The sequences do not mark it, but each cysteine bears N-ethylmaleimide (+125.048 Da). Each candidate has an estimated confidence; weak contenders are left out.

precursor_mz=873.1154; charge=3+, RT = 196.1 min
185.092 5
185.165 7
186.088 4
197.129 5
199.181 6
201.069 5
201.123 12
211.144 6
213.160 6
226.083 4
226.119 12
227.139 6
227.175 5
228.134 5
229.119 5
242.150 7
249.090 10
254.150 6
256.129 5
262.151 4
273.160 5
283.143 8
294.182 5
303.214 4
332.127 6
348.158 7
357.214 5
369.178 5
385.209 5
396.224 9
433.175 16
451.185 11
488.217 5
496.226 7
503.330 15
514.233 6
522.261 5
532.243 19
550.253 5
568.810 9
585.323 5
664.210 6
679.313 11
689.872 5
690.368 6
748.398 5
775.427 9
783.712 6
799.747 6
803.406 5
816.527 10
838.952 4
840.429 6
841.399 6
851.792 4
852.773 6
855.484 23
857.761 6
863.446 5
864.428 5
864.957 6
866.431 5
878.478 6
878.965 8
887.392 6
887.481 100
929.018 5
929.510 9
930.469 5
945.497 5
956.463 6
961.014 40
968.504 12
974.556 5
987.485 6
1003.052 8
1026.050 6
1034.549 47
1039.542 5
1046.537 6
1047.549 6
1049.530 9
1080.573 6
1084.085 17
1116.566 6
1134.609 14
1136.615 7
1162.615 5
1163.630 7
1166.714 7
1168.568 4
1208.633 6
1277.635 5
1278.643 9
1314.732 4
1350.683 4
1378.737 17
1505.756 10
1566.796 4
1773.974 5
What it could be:
1. TTM[Oxidation]TVFFPQGISQM[Oxidation]AETLVSIKR - near certain
Precursor mass error: -1.8 ppm; Bonds covered: 10 of 22; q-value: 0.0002; Precursor neutral mass: 2616.324 Da; Residues whose order the peaks leave open: T1-M3, Q9-I11, S12-E16, T17-V19, S20-I21, K22-R23
Fragment annotation:
185.092  b2-H2O
185.165  int LV-CO
186.088  int QG
201.123  int TV
213.160  int LV
226.119  int PQ
249.090  int TM[Oxidation]
283.143  int PQG
303.214  y2
332.127  b3-H2O
348.158  int M[Oxidation]TV
396.224  int PQGI
433.175  b4-H2O
451.185  b4
503.330  y4
522.261  a5
532.243  b5-H2O
550.253  b5
679.313  b6-H2O
689.872  y12²⁺
690.368  y12²⁺ iso1
816.527  y7
838.952  y15²⁺
855.484  y16-CH4SO²⁺
878.478  y16-H2O²⁺
878.965  y16-NH3²⁺
887.481  y16²⁺
929.018  y17-CH4SO²⁺
961.014  y17²⁺
1034.549  y18²⁺
1084.085  y19²⁺
1134.609  y20²⁺
1314.732  y12-CH4SO
1378.737  y12

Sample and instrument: The sample analysed here came from Drosophila melanogaster. Peptides were generated by digestion with trypsin. Acquisition details: instrument Q Exactive Plus, fragmentation HCD.